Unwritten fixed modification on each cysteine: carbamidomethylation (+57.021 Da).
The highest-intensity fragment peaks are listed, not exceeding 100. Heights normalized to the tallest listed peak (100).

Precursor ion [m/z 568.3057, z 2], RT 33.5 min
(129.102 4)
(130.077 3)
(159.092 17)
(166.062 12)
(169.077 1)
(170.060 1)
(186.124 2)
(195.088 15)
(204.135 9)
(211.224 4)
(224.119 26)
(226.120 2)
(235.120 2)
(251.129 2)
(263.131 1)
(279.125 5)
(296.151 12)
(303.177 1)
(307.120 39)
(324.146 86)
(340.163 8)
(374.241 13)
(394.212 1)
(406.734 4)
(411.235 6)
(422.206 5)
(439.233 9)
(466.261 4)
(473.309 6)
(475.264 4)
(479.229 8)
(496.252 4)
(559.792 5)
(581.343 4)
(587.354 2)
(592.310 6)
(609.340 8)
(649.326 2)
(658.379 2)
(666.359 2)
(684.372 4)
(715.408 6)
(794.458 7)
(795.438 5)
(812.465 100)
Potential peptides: {"WHPGANVGLGK": "confident, 99%"}
Modified residues: none
Taxon: Brucella abortus
Precursor neutral mass: 1134.597 Da
Residues whose order the peaks leave open: G4-A5, G8-L9, G10-K11
Matched peaks:
204.14,y2+
374.24,y4+
473.31,y5+
587.35,y6+
715.41,y8+
812.47,y9+
406.73,y9++
475.26,y10++
324.15,b2+
129.10,y1-H2O+
186.12,y2-H2O+
795.44,y9-NH3+
296.15,a2+
559.79,prec-NH3++
226.12,internal-PGA
235.12,internal-HP
340.16,internal-PGAN
439.23,internal-PGANV
496.25,internal-PGANVG
159.09,imm(W)

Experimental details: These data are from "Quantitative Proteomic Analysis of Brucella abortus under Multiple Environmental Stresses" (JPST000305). Sample from Brucella abortus. For digestion, trypsin was used. Analysis was carried out on Q Exactive.